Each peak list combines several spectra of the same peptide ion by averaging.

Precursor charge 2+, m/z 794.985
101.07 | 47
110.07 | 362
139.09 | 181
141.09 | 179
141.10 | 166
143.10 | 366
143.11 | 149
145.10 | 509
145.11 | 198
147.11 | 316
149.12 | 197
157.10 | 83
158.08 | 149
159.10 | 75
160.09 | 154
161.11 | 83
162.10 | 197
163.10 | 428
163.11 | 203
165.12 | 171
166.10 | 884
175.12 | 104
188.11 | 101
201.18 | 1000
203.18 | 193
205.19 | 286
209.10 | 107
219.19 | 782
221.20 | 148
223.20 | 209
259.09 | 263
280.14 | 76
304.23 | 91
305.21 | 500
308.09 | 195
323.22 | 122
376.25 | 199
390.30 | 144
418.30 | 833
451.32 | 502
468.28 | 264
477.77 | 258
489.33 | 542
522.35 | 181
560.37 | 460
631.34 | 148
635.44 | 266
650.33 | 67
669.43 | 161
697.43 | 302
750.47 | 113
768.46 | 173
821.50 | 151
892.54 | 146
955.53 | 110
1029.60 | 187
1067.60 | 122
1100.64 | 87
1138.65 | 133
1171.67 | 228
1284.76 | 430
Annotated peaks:
451.32 y1+
522.35 y2+
635.44 y3+
750.47 y4+
821.50 y5+
892.54 y6+
1029.60 y7+
1100.64 y8+
1171.67 y9+
418.30 b1+
489.33 b2+
560.37 b3+
697.43 b4+
768.46 b5+
477.77 b7++
1138.65 b9+
390.30 a1+
669.43 a4+
280.14 int AAH
110.07 H immonium
305.21 whole tag
ID: (+304.21)-IAAHAADLAK(+304.21) 99%
PTMs: an iTRAQ 8-plex tag on the N-terminus and an iTRAQ 8-plex tag on K10 | Molecular formula: C57[13C]14H121N19[15N]2O19 | Source protein: Phosphomethylpyrimidine synthase (thiC, P30136) | Organism: Escherichia coli | Stretches of unproven order: none

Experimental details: Sample origin: Escherichia coli. Fragmentation | HCD.